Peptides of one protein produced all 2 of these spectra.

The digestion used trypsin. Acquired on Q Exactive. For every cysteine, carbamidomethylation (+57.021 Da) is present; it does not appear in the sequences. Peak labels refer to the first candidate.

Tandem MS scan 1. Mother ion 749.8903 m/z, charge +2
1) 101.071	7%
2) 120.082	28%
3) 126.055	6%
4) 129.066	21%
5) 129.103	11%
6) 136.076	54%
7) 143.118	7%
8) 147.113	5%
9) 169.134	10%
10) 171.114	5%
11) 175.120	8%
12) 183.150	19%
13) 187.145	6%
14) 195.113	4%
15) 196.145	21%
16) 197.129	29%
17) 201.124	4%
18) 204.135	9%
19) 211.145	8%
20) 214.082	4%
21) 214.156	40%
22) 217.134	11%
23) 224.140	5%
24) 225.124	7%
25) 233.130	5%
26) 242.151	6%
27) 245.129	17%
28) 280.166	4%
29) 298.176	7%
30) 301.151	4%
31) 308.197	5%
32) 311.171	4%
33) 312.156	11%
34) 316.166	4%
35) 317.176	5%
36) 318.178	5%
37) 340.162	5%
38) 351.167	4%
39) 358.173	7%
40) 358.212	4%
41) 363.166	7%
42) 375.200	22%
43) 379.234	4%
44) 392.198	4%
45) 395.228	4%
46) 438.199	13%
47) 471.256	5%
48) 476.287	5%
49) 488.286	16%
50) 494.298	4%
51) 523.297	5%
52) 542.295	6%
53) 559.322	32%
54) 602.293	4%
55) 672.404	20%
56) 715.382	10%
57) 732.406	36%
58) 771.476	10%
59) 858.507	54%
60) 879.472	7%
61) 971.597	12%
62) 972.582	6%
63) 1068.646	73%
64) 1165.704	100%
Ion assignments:
ion	m/z
y1+ +K	147.113
y2+ +G	204.135
y3+ +N	318.178
y4+ +G	375.200
y5+ +I	488.286
y7+ +PF	732.406
y8+ +F	879.472
b2+ +QI	242.151
y1-H2O+	129.103
y3-NH3+	301.151
y4-NH3+	358.173
y5-NH3+	471.256
y7-NH3+	715.382
b2-H2O+	224.140
b2-NH3+	225.124
b3-H2O+	311.171
b3-NH3+	312.156
b6-H2O+	602.293
a1+	101.071
a2+	214.156
internal-PFI	358.212
internal-FFP	392.198
imm. F	120.082
Call: QISSGFFPFIGNGK
Conf.: 99%
Likely interfering peptide: GIYPPISVLPSLSR, 2+, precursor 749.94. Ions: b2+ 171.114, y1+ 175.120, y5+ 559.322, y6+ 672.404, y7+ 771.476, y8+ 858.507, y9+ 971.597, y10+ 1068.646, y11+ 1165.704

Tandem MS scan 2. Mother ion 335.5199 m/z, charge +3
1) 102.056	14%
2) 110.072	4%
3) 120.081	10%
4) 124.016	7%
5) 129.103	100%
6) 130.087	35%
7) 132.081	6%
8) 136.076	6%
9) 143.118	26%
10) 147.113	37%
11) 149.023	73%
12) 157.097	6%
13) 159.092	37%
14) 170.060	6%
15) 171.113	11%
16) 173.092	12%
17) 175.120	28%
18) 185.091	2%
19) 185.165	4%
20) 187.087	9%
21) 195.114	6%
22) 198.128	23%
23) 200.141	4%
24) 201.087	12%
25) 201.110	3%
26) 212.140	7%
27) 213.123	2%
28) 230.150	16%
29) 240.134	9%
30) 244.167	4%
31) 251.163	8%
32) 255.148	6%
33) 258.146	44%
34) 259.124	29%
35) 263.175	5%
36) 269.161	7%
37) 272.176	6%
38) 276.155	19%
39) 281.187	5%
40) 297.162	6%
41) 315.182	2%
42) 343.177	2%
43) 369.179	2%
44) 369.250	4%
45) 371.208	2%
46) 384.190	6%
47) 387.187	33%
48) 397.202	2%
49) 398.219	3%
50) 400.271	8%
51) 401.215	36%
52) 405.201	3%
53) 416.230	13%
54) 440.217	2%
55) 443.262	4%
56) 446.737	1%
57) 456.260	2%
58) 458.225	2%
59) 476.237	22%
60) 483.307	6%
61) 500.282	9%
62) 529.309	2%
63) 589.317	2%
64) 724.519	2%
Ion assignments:
ion	m/z
y1+ +K	147.113
y2+ +E	276.155
y3+ +E	405.201
y4+ +A	476.237
y5+ +L	589.317
b2+ +TK	230.150
b3+ +W	416.230
b4+ +L	529.309
y1-H2O+	129.103
y1-NH3+	130.087
y2-H2O+	258.146
y2-NH3+	259.124
y3-H2O+	387.187
y4-H2O+	458.225
b2-H2O+	212.140
b2-NH3+	213.123
b3-H2O+	398.219
internal-WLA	371.208
imm. E	102.056
imm. W	159.092
Call: TKWLAEEK
Conf.: 99%

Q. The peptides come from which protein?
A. NAD-dependent epimerase/dehydratase family protein (gne, A0A0B7GSC4, Treponema phagedenis).

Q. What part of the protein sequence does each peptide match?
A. TKWLAEEK (135-142), QISSGFFPFIGNGK (178-191).

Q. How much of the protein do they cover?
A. Coverage: 22 of 329 residues, 7%.